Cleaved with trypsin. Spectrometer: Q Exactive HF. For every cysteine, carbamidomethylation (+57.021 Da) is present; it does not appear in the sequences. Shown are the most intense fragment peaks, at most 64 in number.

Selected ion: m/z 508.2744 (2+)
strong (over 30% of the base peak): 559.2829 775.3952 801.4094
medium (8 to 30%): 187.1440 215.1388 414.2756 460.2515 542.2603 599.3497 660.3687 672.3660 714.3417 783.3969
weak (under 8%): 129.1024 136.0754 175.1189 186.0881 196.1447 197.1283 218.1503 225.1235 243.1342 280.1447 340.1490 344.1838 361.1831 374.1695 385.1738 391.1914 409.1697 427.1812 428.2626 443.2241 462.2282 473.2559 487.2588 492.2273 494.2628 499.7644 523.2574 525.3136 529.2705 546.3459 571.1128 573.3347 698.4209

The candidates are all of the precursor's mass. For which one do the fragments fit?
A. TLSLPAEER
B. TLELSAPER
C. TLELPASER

C, that is, TLELPASER.

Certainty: 99%
Ion assignments: 175.1189 is y(1), 391.1914 is y(3), 462.2282 is y(4), 559.2829 is y(5), 280.1447 is y(5)^2+, 672.3660 is y(6), 801.4094 is y(7), 215.1388 is b(2), 344.1838 is b(3), 374.1695 is y(3)-NH3, 542.2603 is y(5)-NH3, 783.3969 is y(7)-H2O, 197.1283 is b(2)-H2O, 187.1440 is a(2), 499.7644 is parent-NH3^2+, 225.1235 is LE-H2O internal, 243.1342 is LE internal, 385.1738 is PASE internal